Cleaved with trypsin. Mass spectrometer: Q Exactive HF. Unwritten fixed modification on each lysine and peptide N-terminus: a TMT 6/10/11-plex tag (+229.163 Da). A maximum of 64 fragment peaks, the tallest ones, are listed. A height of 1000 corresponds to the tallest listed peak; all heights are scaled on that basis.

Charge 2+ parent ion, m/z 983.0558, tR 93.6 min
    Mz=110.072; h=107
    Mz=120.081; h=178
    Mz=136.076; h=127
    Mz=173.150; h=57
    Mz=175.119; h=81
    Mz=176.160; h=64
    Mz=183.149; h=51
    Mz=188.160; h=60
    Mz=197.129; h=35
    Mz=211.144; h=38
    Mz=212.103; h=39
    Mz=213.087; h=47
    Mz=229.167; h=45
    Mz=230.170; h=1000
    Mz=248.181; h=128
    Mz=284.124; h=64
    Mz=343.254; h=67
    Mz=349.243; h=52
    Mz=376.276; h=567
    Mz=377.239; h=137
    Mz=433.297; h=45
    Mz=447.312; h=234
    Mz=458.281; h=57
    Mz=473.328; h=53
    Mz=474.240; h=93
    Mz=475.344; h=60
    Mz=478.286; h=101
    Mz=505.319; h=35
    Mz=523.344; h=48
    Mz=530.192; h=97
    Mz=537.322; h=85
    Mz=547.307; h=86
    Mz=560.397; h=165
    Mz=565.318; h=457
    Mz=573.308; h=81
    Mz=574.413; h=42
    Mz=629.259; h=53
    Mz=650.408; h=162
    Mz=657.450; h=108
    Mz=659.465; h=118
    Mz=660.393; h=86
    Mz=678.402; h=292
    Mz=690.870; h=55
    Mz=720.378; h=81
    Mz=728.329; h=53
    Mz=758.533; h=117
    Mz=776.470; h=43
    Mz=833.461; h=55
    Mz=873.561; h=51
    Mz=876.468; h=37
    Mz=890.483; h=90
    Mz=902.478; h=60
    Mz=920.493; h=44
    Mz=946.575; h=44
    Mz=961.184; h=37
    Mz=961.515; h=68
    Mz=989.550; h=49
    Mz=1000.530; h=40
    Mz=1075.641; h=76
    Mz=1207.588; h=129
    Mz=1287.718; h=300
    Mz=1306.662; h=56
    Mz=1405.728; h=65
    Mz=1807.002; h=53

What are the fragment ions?
376.276: y1 +K, 447.312: y2 +A, 560.397: y3 +L, 659.465: y4 +V, 758.533: y5 +V, 873.561: y6 +D, 1075.641: y8 +AM, 1287.718: y10 +PD, 377.239: b1 +F, 478.286: b2 +T, 565.318: b3 +S, 678.402: b4 +I, 890.483: b6 +PD, 961.515: b7 +A, 1207.588: b9 +MD, 1306.662: b10 +V, 1405.728: b11 +V, 547.307: b3-H2O, 660.393: b4-H2O, 349.243: a1, 537.322: a3, 650.408: a4, 183.149: int(IP-CO), 211.144: int(IP), 213.087: int(PD), 284.124: int(PDA), 530.192: int(PDAMD), 629.259: int(PDAMDV), 120.081: immonium F, 230.170: tag ion

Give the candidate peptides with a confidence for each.
FTSIPDAMDVVLAK - firm

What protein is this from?
Nebulin (NEB, F6U1P4), residues 2452 to 2465.

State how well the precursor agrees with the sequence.
Error in ppm: -4.5 (calculated m/z 983.0602).

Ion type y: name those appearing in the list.
y1, y2, y3, y4, y5, y6, y8 and y10.

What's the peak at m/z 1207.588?
The ion observed at m/z 1207.588 is b9. It represents the first 9 residues (FTSIPDAMD), charge 1+.